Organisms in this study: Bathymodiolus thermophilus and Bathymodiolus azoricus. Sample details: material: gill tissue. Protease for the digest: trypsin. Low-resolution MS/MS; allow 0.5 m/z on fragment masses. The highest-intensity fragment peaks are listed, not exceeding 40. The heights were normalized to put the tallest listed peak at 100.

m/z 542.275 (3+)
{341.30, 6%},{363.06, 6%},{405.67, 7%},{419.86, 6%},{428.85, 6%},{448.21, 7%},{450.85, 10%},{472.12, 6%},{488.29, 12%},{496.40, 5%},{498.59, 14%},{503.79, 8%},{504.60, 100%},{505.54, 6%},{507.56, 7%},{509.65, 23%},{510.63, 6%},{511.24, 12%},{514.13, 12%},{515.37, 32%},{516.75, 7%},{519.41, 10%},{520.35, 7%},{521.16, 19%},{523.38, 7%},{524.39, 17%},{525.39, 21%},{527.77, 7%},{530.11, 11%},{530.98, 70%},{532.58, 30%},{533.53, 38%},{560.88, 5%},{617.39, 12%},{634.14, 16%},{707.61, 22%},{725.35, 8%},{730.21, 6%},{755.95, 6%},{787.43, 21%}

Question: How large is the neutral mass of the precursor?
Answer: 1623.803 Da, obtained as 3 × (m/z − 1.00728).

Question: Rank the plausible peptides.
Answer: NPM[Oxidation]TQHLGLENAGVK [high]

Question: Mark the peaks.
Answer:
mz,ion
419.86,b_7²⁺
448.21,b_8²⁺
450.85,y_9²⁺
488.29,y_5
504.60,y_14³⁺ or b_9²⁺
519.41,y_10²⁺
617.39,y_6
634.14,y_12²⁺
707.61,y_13²⁺
725.35,b_6
755.95,y_14²⁺
787.43,y_8

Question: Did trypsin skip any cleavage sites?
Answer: No, none.

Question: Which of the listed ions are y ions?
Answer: y5, y6, y8, y9, y10, y12, y13 and y14.

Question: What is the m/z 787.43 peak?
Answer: m/z 787.43: y_8, the last 8 residues (GLENAGVK), charge 1+.

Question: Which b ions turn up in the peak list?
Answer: b6, b7 and b8.